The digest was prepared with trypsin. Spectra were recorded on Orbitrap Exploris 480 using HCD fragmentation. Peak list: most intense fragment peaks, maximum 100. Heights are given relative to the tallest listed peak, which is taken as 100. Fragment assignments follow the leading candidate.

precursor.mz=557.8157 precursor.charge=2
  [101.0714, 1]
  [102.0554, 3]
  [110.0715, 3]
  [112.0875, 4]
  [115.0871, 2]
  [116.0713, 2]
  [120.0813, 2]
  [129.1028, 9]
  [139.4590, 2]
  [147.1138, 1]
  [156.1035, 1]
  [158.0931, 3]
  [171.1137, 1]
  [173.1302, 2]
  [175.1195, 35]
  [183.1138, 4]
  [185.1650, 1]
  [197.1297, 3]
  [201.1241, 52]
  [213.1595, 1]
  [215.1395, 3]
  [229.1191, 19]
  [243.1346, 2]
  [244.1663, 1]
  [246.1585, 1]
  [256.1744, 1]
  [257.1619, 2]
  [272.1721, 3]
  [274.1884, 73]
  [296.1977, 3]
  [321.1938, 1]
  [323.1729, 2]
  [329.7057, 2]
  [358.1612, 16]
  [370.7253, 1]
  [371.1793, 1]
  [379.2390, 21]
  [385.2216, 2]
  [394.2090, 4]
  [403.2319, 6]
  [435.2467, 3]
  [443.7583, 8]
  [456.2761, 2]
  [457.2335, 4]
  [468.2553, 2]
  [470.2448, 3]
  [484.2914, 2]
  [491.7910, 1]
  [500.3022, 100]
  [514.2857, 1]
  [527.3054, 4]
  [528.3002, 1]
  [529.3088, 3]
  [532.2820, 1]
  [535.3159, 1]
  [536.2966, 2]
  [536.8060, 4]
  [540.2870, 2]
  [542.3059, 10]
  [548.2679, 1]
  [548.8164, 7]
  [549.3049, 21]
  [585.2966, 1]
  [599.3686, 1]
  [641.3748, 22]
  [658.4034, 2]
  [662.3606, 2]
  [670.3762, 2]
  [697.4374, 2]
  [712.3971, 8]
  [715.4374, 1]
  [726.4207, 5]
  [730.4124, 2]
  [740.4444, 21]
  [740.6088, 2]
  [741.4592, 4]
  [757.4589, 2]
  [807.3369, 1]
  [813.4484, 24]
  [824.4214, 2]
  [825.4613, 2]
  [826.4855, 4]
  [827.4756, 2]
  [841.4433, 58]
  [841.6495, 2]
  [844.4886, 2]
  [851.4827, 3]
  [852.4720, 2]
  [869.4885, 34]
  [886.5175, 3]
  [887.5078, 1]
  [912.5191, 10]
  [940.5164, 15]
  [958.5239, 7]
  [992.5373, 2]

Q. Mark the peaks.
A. 175.1195 is y1, 274.1884 is y2, 403.2319 is y3, 658.4034 is y5, 329.7057 is y5^2, 757.4589 is y6, 379.2390 is y6^2, 886.5175 is y7, 443.7583 is y7^2, 500.3022 is y8^2, 229.1191 is b2, 358.1612 is b3, 457.2335 is b4, 712.3971 is b6, 841.4433 is b7, 940.5164 is b8, 158.0931 is y1-NH3, 257.1619 is y2-NH3, 385.2216 is y3-H2O, 542.3059 is y4-NH3, 641.3748 is y5-NH3, 321.1938 is y5-NH3^2, 740.4444 is y6-NH3, 370.7253 is y6-NH3^2, 869.4885 is y7-NH3, 435.2467 is y7-NH3^2, 491.7910 is y8-NH3^2, 824.4214 is b7-NH3, 201.1241 is a2, 813.4484 is a7, 912.5191 is a8, 548.8164 is precursor-H2O^2, 549.3049 is precursor-NH3^2, 215.1395 is internal IE-CO, 243.1346 is internal IE, 484.2914 is internal EVVR, 102.0554 is imm E, 112.0875 is imm R-NH3

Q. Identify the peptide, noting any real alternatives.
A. DIEVVREVR
Chance of being right: 0.99

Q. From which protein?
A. Mandelate racemase/muconate lactonizing enzyme family protein (GFC01_00335, A0A6N7ILC9, Desulfofundulus thermobenzoicus), residues 186 to 194.

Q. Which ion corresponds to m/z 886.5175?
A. The peak at m/z 886.5175 is assigned to y7, which represents the last 7 residues (EVVREVR), charge 1+.

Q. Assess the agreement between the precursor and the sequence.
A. Theoretical m/z = 557.8144, thus error = +2.4 ppm.

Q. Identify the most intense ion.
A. The ion y8^2 accounts for m/z 500.3022: the last 8 residues (IEVVREVR), charge 2+.